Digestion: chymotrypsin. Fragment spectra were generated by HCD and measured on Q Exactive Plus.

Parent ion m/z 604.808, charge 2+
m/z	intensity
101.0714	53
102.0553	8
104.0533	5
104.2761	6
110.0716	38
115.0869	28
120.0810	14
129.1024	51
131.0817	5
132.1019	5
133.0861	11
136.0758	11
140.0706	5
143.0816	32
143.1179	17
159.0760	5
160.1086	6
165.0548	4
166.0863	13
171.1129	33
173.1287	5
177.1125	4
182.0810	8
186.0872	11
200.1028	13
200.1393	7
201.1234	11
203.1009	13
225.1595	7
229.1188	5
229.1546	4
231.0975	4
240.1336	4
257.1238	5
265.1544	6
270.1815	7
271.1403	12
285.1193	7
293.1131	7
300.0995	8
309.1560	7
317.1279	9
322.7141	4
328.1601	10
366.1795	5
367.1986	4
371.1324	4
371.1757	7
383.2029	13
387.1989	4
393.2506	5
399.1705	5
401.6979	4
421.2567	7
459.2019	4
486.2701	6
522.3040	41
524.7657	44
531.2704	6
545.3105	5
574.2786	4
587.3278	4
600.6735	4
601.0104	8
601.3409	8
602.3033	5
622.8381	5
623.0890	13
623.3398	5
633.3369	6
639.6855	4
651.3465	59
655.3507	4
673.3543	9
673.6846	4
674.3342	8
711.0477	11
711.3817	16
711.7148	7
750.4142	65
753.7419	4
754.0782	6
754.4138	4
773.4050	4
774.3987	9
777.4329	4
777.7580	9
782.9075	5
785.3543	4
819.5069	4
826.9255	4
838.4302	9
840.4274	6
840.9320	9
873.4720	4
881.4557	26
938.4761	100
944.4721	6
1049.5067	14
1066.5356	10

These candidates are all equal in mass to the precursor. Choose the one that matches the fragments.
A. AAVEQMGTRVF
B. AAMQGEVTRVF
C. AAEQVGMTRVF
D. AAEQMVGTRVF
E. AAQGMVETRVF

E, peptide AAQGMVETRVF. In terms of matched b and y ions, the counts are 8 for A, 9 for B, 7 for C, 7 for D and 13 for E.

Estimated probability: 99%
Annotated peaks: 101.07 -> immonium Q | 102.06 -> immonium E | 104.05 -> immonium M | 115.09 -> a2 | 120.08 -> immonium F | 143.08 -> b2 | 166.09 -> y1 | 186.09 -> int(QG) | 200.10 -> int(AQ) | 201.12 -> int(VE-CO) | 203.10 -> int(ET-CO) | 229.12 -> int(VE) | 231.10 -> int(ET) | 257.12 -> int(AQG) | 265.15 -> y2 | 271.14 -> b3 | 317.13 -> int(QGM) | 328.16 -> b4 | 367.20 -> y6-NH3 2+ | 387.20 -> int(ETR) | 421.26 -> y3 | 459.20 -> b5 | 486.27 -> int(VETR) | 522.30 -> y4 | 524.77 -> y9-H2O 2+ | 633.34 -> y5-H2O | 651.35 -> y5 | 750.41 -> y6 | 881.46 -> y7 | 938.48 -> y8 | 1049.51 -> y9-NH3 | 1066.54 -> y9